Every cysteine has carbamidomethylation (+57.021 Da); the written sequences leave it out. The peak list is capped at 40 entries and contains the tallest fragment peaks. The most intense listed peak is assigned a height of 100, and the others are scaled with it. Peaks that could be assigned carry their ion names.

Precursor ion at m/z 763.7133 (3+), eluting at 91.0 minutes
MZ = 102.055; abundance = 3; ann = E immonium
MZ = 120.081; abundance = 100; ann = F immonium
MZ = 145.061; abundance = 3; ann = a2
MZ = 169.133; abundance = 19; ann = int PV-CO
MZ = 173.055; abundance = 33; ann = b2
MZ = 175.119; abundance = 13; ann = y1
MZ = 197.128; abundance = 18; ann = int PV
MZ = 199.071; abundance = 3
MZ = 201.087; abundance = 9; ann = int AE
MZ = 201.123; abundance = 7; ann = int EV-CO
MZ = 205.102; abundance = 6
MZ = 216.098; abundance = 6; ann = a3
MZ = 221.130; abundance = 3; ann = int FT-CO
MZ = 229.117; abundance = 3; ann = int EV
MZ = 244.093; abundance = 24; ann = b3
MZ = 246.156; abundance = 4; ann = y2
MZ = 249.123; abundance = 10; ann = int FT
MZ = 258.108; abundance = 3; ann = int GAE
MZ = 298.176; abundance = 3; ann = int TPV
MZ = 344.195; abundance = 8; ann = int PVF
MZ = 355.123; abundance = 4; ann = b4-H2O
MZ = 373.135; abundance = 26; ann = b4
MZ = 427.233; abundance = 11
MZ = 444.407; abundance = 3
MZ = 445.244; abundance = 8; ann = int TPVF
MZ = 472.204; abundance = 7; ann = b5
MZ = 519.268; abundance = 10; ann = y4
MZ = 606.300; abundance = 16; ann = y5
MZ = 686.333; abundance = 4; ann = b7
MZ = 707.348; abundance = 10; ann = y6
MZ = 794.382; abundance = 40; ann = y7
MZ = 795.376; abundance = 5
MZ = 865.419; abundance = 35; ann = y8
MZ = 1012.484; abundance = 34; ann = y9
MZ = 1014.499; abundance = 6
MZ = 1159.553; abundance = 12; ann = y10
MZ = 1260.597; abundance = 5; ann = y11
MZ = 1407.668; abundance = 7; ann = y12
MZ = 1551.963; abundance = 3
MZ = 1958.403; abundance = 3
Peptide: DGAEVLTPVFTFFASTSCIAR (0.99)
Modifications: only the fixed ones
Molecular formula: C103H157N25O32S
Calculated mass: 2288.1147 Da
Intensity explained: 93%
Order not shown by the fragments: D1-G2, L6-T7, P8-V9, C18-I19

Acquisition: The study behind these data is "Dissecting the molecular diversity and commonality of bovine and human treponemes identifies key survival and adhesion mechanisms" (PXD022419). Recorded for this sample: material: cell pellet. Digestion: trypsin. The experiment used Q Exactive as its mass spectrometer.